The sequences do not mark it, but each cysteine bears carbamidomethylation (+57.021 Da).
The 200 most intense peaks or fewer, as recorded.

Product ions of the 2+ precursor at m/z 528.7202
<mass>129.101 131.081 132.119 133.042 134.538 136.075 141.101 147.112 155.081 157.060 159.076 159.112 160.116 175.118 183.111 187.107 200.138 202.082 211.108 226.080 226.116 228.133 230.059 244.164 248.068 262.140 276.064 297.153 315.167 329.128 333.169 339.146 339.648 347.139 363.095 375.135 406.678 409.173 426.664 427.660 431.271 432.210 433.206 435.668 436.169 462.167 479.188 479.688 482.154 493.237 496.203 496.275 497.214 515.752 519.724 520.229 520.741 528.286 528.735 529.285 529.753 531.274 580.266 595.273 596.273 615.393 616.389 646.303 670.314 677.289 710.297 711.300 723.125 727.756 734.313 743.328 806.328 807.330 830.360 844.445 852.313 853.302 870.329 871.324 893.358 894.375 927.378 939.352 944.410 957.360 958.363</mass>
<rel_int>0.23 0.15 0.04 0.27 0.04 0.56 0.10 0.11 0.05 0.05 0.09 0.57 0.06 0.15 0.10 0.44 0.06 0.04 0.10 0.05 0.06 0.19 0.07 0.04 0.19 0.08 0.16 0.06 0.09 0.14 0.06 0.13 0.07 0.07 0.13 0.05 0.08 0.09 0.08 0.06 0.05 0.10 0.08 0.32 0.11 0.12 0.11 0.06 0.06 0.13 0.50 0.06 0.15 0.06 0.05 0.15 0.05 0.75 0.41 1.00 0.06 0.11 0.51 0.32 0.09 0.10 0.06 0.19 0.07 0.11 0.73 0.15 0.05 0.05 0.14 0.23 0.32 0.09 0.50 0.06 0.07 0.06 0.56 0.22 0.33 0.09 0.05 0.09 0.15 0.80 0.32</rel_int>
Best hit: VSCDVSM[Oxidation]DK, probability 99%
Intensity explained: 51%
Bonds covered: 8 of 8
Protein match: PAN domain protein (noah-2, Q9XUE5)
Position in protein: 478-486
Identified fragments: 957.36 y8, 710.30 y6, 159.11 a2, 870.33 y7, 496.20 y4, 187.11 b2, 893.36 y8-CH4SO, 435.67 y7++, 806.33 y7-CH4SO, 595.27 y5, 958.36 y8 isotope, 133.04 Imm-C(cam), 129.10 y1-H2O, 646.30 y6-CH4SO, 248.07 SC internal, 276.06 CD internal, 711.30 y6 isotope, 329.13 b3-H2O, 363.10 SCD internal, 462.17 b4, 531.27 y5-CH4SO, 436.17 y7++ isotope, 147.11 y1, 479.19 y8++, 432.21 y4-CH4SO, 807.33 y7-CH4SO isotope, 409.17 y3, 939.35 y8-H2O, 596.27 y5 isotope, 426.66 y7-H2O++, 262.14 y2, 852.31 y7-H2O, 230.06 SC-H2O internal, 347.14 b3, 479.69 y8++ isotope, 160.12 a2 isotope, 853.30 y7-NH3

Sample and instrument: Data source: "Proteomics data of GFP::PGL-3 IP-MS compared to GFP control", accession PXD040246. Sample organism: Caenorhabditis elegans. The sample: material: embryos; treatment: heat stress (26 °C); extract: GFP-Trap immunoprecipitation. The proteins were cleaved with trypsin. Run on Orbitrap Exploris 480, fragmented with HCD.